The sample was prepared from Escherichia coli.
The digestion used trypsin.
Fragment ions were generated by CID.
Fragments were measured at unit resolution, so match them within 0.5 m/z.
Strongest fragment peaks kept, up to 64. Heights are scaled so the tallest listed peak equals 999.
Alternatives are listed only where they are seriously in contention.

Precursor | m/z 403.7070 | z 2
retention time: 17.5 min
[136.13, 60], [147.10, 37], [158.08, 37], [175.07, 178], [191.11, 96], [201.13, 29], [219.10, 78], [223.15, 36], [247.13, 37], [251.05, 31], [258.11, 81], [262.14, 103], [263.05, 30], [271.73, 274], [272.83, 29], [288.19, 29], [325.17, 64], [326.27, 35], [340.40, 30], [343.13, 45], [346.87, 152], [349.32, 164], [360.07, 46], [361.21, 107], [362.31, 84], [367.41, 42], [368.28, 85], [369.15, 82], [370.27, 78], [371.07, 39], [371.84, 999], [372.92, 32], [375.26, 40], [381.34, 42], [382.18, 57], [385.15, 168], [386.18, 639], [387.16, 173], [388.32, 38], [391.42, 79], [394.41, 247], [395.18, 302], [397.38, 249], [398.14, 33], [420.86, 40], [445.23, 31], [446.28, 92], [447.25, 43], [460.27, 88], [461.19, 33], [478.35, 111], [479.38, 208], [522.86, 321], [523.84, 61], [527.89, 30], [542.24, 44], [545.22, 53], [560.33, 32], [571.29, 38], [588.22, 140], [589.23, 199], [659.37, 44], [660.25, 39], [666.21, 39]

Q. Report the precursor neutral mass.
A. Evaluating 2 × (m/z − 1.00728) gives 805.399 Da.

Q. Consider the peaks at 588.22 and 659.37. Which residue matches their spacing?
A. The step is 71.15; alanine (A) has residue mass 71.04 and matches it.

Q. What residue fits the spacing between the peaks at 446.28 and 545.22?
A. The residue mass of valine (V) is 99.07, which matches the gap of 98.94.

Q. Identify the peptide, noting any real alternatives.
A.
  M(+15.99)AQVVDK (99%)

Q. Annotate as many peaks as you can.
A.
y1	147.10
a2	191.11
b2-H2O	201.13
b2	219.10
y2	262.14
y3	361.21
p-H2O^2	395.18
b4	446.28
y4	460.27
y4 13C	461.19
b5	545.22
y5-NH3	571.29
y5	588.22
y6	659.37

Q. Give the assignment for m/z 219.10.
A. The ion observed at m/z 219.10 is b2. It represents the first 2 residues (MA), charge 1+.

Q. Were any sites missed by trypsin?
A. None present.

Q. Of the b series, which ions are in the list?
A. b2, b4 and b5.

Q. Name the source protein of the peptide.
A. Acetyl-coenzyme A synthetase (acs, Q8X5T5), residues 342 to 348.